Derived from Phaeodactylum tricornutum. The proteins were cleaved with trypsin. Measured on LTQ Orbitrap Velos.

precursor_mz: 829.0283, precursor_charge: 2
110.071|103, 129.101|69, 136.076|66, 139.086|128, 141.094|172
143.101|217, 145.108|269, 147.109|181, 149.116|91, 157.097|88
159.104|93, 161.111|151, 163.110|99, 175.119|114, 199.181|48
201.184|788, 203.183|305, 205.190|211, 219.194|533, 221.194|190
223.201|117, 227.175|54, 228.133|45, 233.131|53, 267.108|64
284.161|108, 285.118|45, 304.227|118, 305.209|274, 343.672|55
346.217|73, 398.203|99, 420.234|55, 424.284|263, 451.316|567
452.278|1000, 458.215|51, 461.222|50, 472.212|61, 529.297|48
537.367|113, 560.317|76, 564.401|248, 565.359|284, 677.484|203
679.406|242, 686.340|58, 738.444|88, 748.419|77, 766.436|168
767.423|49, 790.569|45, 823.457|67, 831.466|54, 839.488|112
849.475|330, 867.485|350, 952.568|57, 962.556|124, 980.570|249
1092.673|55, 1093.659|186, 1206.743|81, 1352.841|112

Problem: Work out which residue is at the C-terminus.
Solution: K, that is, lysine.

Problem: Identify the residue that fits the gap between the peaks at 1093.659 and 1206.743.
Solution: Observed 113.084, residue mass 113.084, matched to leucine or isoleucine (L/I).

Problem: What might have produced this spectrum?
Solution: {"[iTRAQ8plex]-FLNSTILLK[iTRAQ8plex]": "99%"}

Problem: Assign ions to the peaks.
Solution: 199.18 (int IL-CO), 227.18 (int IL), 228.13 (int LN), 305.21 (cleaved tag), 424.28 (a1), 451.32 (y1), 452.28 (b1), 537.37 (a2), 564.40 (y2), 565.36 (b2), 677.48 (y3), 679.41 (b3), 738.44 (a4), 748.42 (b4-H2O), 766.44 (b4), 790.57 (y4), 839.49 (a5), 849.48 (b5-H2O), 867.49 (b5), 952.57 (a6), 962.56 (b6-H2O), 980.57 (b6), 1093.66 (b7), 1206.74 (b8)

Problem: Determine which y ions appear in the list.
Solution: y1, y2, y3 and y4.

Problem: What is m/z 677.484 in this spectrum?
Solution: Identity of m/z 677.484: y3 - the last 3 residues (LLK), charge 1+.

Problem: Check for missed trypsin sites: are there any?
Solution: None present.